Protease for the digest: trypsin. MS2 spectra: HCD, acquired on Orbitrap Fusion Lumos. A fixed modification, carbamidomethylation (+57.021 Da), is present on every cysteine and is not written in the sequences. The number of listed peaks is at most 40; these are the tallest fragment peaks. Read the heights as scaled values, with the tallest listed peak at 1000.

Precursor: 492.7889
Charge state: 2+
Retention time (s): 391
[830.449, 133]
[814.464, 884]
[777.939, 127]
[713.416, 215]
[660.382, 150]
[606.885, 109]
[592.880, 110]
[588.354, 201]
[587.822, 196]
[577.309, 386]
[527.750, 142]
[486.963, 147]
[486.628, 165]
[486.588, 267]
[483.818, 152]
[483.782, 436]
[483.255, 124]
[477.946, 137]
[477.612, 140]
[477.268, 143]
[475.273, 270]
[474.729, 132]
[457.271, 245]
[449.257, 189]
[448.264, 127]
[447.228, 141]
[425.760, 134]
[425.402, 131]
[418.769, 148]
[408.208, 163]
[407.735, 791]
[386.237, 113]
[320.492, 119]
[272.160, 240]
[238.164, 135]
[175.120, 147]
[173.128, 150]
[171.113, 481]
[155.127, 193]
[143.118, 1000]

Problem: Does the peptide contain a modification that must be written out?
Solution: Yes. The peptide carries the following: a heavy SILAC label on K4 and a heavy SILAC label on K9.

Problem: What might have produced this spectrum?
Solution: {"AVTK[Label:13C(6)15N(2)]YTSAK[Label:13C(6)15N(2)]": 0.99}

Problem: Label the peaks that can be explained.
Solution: a2 at 143.118, y1 at 155.127, b2 at 171.113, int(TK[Label:13C(6)15N(2)]) at 238.164, b3 at 272.160, y7^2 at 407.735, y8-H2O^2 at 448.264, y8^2 at 457.271, p-H2O^2 at 483.782, y5 at 577.309, y6 at 713.416, y7 at 814.464, b8 at 830.449

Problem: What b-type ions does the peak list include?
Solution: b2, b3 and b8.

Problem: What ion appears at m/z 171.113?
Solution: m/z 171.113 corresponds to b2, i.e. the first 2 residues (AV), charge 1+.

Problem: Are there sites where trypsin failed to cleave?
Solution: Missed sites: 0.